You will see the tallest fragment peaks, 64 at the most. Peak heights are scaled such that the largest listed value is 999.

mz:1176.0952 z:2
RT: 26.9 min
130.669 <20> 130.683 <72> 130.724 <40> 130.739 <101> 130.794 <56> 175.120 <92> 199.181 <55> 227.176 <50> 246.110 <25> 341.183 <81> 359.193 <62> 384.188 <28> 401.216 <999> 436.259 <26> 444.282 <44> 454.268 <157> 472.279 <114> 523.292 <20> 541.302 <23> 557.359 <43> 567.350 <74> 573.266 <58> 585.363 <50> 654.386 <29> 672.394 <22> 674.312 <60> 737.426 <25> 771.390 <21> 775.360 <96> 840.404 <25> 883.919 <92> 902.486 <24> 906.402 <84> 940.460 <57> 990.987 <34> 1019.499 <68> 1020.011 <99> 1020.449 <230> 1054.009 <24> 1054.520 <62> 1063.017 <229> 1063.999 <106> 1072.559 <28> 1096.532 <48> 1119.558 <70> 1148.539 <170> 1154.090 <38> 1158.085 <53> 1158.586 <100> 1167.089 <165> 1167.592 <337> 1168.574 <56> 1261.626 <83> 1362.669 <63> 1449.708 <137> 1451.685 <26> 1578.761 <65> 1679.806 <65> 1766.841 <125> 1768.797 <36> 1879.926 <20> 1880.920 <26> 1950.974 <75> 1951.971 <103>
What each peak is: y1 = 175.120; a2 = 199.181; b2 = 227.176; SGT internal = 246.110; LSGT internal = 359.193; y3-NH3 = 384.188; y3 = 401.216; a5 = 444.282; b5-H2O = 454.268; b5 = 472.279; b6-H2O = 567.350; y5 = 573.266; b6 = 585.363; b7-H2O = 654.386; b7 = 672.394; y6 = 674.312; y7 = 775.360; y15^2 = 840.404; y16^2 = 883.919; b9 = 902.486; y8 = 906.402; y17^2 = 940.460; y18^2 = 990.987; y19^2 = 1019.499; y9 = 1020.449; y20-H2O^2 = 1054.009; y20^2 = 1063.017; b11-H2O = 1072.559; y21^2 = 1119.558; y10 = 1148.539; precursor-H2O^2 = 1167.089; precursor-NH3^2 = 1167.592; y11 = 1261.626; y12 = 1362.669; y13 = 1449.708; y14 = 1578.761; y15 = 1679.806; y16 = 1766.841; y17 = 1879.926; y17+i = 1880.920; b19 = 1950.974; b19+i = 1951.971
Candidate: ILSGTISTESTLKNMTTGDPER, firm
Modifications: none
Chemical formula: C97H167N27O38S
Precursor mass error: +3.1 ppm
Share of listed intensity explained: 79%
From protein: Elongation factor G (DVU_0881, Q72DP8)
Location: 320-341

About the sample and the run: Species listed for the study: Nitratidesulfovibrio vulgaris str. Hildenborough and Methanococcus maripaludis S2. Proteolytic enzyme: trypsin. The measurements used Orbitrap Exploris 480 as the mass spectrometer and HCD for fragmentation.